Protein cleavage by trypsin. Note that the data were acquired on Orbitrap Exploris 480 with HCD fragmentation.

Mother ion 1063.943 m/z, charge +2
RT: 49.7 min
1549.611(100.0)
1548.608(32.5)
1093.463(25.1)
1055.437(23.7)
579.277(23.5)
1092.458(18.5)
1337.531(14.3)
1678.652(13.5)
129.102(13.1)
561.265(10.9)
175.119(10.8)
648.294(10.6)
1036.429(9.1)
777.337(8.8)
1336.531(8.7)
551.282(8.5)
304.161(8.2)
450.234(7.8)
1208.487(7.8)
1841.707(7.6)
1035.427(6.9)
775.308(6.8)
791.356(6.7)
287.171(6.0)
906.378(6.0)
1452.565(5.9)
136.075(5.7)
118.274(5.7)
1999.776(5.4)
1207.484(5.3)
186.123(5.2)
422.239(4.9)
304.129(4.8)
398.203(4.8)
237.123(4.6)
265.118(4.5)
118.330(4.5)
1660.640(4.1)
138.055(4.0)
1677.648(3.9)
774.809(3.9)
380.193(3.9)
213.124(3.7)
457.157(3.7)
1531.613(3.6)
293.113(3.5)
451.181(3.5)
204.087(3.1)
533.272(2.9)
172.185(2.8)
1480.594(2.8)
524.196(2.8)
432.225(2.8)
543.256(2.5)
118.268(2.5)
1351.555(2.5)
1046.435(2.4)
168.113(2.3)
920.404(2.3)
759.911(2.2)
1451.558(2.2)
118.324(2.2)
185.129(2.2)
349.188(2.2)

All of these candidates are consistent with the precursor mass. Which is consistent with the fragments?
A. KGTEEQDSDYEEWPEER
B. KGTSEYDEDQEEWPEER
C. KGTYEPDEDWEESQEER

C; KGTYEPDEDWEESQEER. Matching the b and y ions to the spectrum gives 4 for A, 4 for B and 20 for C.

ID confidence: 99%
Identified fragments:
136.075  imm Y
168.113  b2-H2O
175.119  y1
186.123  b2
237.123  int TY-CO
265.118  int TY
287.171  b3
293.113  int YE
304.161  y2
422.239  a4
432.225  b4-H2O
450.234  b4
451.181  int GTYE
457.157  int PDED
543.256  y4-H2O
551.282  a5
561.265  y4
579.277  b5
648.294  y5
774.809  y12++
775.308  b13-NH3++
777.337  y6
791.356  b7
906.378  y7
920.404  b8
1035.427  b9
1055.437  precursor-NH3++
1092.458  y8
1093.463  y8 13C
1207.484  y9
1208.487  y9 13C
1336.531  y10
1451.558  y11
1548.608  y12
1677.648  y13